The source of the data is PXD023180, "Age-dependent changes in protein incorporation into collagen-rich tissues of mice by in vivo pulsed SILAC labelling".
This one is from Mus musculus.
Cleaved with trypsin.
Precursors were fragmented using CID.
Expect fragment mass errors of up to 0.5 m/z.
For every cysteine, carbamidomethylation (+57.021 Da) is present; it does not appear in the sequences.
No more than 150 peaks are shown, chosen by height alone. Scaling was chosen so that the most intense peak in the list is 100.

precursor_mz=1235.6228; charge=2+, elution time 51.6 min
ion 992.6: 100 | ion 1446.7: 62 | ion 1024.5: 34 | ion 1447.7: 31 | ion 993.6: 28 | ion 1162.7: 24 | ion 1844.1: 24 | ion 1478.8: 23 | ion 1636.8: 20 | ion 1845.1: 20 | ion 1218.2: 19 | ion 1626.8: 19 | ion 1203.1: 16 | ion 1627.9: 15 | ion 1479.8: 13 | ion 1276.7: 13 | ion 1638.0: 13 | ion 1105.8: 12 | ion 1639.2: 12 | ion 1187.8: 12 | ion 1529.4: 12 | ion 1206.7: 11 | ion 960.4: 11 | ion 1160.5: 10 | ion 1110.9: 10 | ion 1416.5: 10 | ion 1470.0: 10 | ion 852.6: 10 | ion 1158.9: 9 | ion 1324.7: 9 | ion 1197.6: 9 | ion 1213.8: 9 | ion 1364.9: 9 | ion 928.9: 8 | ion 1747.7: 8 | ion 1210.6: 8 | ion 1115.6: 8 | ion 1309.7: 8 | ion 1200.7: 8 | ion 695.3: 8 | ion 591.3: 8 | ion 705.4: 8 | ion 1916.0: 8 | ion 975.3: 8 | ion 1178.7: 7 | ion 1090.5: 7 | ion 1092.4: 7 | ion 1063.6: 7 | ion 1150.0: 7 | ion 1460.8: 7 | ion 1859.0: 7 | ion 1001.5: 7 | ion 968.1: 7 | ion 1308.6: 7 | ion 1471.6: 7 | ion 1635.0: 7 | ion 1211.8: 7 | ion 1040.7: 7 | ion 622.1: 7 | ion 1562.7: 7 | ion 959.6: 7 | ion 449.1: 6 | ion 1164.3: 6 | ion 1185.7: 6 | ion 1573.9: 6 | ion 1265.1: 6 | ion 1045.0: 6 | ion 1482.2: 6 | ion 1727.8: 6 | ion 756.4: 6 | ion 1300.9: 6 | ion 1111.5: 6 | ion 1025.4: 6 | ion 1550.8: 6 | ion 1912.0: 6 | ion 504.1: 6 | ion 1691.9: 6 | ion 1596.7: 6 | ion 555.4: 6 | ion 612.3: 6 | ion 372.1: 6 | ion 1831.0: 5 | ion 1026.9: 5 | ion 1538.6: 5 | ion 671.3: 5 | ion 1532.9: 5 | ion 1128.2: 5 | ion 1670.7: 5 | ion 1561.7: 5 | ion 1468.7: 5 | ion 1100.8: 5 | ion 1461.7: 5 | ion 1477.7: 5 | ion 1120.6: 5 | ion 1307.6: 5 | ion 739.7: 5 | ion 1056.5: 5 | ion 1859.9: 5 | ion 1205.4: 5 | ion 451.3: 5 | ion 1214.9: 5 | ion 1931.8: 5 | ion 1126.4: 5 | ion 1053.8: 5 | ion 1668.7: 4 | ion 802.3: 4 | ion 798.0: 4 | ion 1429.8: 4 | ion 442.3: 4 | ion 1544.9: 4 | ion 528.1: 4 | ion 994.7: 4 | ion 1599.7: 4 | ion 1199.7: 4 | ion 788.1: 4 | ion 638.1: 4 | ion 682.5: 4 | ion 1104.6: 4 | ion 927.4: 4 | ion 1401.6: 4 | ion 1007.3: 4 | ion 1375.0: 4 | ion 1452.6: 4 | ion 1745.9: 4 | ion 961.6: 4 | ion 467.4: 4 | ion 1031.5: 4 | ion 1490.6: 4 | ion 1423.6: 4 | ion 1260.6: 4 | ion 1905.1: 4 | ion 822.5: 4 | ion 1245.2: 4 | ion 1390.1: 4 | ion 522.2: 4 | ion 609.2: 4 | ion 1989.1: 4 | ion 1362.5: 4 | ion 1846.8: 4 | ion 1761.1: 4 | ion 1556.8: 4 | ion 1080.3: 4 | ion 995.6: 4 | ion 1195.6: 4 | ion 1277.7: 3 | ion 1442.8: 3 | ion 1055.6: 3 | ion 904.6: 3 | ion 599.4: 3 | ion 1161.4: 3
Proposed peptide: GPP(ox)GSAGSPGKDGLNGLP(ox)GPIGP(ox)P(ox)GPR [10%]; or GPPGSAGSP(ox)GKDGLNGLP(ox)GPIGP(ox)P(ox)GPR [10%]; or GPP(ox)GSAGSPGKDGLNGLP(ox)GPIGPP(ox)GP(ox)R [5%]; or GPPGSAGSP(ox)GKDGLNGLP(ox)GPIGPP(ox)GP(ox)R [5%]
These differ only in where the modification sits.
Neutral mass: 2469.231 Da
Marked peaks (best match): 442.3 (y4); 522.2 (b7-H2O); 555.4 (y5); 599.4 (a8); 612.3 (y6); 822.5 (y8); 992.6 (y10); 993.6 (y10 13C); 1024.5 (b12); 1025.4 (b12 13C); 1063.6 (b13-H2O); 1105.8 (y11); 1158.9 (y25++); 1162.7 (y12); 1276.7 (y13); 1277.7 (y13 13C); 1446.7 (y15); 1447.7 (y15 13C); 1460.8 (b17-H2O); 1478.8 (b17); 1479.8 (b17 13C); 1544.9 (y16-NH3); 1573.9 (b18-H2O); 1745.9 (b20); 1831.0 (a21); 1844.1 (y19); 1845.1 (y19 13C); 1859.0 (b21); 1859.9 (b21 13C); 1916.0 (b22)